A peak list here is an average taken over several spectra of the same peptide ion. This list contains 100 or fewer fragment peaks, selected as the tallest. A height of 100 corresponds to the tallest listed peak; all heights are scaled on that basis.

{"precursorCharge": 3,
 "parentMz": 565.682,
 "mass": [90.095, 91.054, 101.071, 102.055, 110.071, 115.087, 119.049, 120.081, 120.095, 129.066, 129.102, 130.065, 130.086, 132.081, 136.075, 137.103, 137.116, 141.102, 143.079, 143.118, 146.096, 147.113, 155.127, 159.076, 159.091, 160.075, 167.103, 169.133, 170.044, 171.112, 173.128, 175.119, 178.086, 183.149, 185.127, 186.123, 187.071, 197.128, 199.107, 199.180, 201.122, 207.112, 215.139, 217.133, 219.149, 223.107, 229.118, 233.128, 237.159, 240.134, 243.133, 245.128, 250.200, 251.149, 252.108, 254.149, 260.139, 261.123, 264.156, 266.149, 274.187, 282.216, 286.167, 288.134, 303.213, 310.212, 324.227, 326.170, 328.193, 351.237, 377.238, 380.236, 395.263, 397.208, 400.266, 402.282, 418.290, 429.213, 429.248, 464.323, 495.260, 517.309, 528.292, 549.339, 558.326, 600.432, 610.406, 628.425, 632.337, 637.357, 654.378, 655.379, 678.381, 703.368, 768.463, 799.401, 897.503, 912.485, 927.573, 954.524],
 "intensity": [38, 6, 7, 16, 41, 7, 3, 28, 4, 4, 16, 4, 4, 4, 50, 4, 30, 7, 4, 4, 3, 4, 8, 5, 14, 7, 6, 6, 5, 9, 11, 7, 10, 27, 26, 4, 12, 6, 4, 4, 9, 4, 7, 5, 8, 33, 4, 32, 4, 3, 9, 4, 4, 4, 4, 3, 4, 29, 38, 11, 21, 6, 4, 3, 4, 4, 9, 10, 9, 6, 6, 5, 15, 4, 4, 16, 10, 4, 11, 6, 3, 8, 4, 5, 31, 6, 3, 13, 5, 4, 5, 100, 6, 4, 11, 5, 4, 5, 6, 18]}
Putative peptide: K[Label:13C(6)15N(2)]LPAPLIGELPYLPR[Label:13C(6)15N(4)]
Confidence: 99%
Alternatives: n/a
Chemical formula: C69[13C]12H133N13[15N]6O19 | Calculated mass: 1694.0250 Da | Bond coverage: 10 of 14 | Organism: Escherichia coli
Fragment assignments:
- immonium E, 102.055
- immonium Y, 136.075
- y(1), 185.127
- b(2), 250.200
- internal PAP, 266.149
- internal PLI, 324.227
- y(5)^2, 328.193
- y(3), 395.263
- internal GELP, 397.208
- b(4), 418.290
- internal PAPLIG, 549.339
- y(4), 558.326
- a(6), 600.432
- b(6), 628.425
- y(5), 655.379
- y(6), 768.463
- y(7), 897.503
- b(9), 927.573
- y(8), 954.524

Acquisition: Source species: Escherichia coli. Frag. method: HCD.